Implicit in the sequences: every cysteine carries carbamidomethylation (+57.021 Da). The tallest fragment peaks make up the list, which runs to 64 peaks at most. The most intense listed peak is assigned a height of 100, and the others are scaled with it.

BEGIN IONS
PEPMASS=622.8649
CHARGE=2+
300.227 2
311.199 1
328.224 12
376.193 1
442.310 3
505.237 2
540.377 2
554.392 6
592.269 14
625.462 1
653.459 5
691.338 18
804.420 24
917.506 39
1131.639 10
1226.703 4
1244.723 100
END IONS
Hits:
- IK[hydroxyisobutyryl]LLVSENSR, probability 90%
PTMs: hydroxyisobutyrylation on K2 | Theoretical neutral mass: 1243.7136 Da | Mass error: +1.3 ppm | Intensity explained: 97% | Cleavages seen: 7 of 9 | From protein: Acyl-coenzyme A synthetase ACSM2, mitochondrial (Acsm2, Q8K0L3) | Observed mass: 1243.715 Da | Order taken from the database: N8-R10
Fragment ions:
precursor 1244.72
y8 917.51
y7 804.42
y6 691.34
y5 592.27
b2 328.22
y9 1131.64
b4 554.39
b5 653.46
a2 300.23
y4 505.24
int(K[hydroxyisobutyryl]LLV) 540.38
b2-NH3 311.20
a5 625.46
y3 376.19

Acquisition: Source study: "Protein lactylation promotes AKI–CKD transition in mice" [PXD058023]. The sample was taken from Mus musculus. The protein sample was treated with trypsin for digestion. MS/MS acquired on timsTOF Pro. Peaks come from MaxQuant's processed lists, in which most multiply charged fragments are given as 1+.